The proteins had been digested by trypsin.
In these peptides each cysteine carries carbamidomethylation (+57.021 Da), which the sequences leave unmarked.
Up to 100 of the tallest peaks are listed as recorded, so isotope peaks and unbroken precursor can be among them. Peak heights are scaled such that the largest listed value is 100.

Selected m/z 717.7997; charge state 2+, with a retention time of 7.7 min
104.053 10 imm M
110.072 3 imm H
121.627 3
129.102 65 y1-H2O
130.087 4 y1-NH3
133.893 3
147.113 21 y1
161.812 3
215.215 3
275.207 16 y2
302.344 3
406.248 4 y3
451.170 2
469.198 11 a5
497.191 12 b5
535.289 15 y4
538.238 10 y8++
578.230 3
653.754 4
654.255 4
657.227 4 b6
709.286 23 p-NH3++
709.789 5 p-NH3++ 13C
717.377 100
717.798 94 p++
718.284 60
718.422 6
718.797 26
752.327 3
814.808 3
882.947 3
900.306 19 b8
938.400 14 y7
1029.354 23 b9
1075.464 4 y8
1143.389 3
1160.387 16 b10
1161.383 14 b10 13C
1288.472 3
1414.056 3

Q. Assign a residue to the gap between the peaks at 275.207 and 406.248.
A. The gap equals 131.041 and corresponds to methionine (M), which has a residue mass of 131.040.

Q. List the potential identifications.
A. {"GGMNHCQDEMKK": "99%"}

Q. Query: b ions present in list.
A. b5, b6, b8, b9 and b10.

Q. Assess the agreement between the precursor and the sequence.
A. Theory gives m/z 717.7998; the error is then -0.1 ppm.

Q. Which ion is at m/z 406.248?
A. You are looking at y3 at m/z 406.248, which corresponds to the last 3 residues (MKK), charge 1+.